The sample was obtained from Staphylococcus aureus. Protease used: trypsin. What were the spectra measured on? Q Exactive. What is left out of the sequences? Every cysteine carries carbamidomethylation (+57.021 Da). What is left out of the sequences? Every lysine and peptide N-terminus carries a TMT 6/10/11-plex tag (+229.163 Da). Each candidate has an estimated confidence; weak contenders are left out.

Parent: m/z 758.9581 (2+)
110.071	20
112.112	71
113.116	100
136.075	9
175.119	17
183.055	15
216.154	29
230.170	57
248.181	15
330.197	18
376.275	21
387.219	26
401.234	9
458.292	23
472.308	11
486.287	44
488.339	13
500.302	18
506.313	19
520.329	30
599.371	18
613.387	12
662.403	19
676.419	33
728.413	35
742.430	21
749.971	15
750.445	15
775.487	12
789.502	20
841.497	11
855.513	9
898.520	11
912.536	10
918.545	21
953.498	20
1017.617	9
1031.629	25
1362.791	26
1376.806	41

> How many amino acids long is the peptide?
Number of residues: 11.

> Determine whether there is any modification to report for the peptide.
The answer is no.

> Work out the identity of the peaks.
tag ion (230.170) | b(5) (728.413) | y(5) (676.419) | y(3) (520.329) | y(1) (376.275) | y(6) (789.502) | b(3) (500.302) | y(5)-NH3(2+) (330.197) | p-NH3(2+) (750.445) | b(4) (613.387) | a(3) (472.308) | b(7) (898.520) | b(6) (841.497) | b(2) (401.234) | y(8) (1017.617)

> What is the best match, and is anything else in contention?
NGVIDLGVGSK, probability 0.99

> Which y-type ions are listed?
y1, y3, y5, y6 and y8.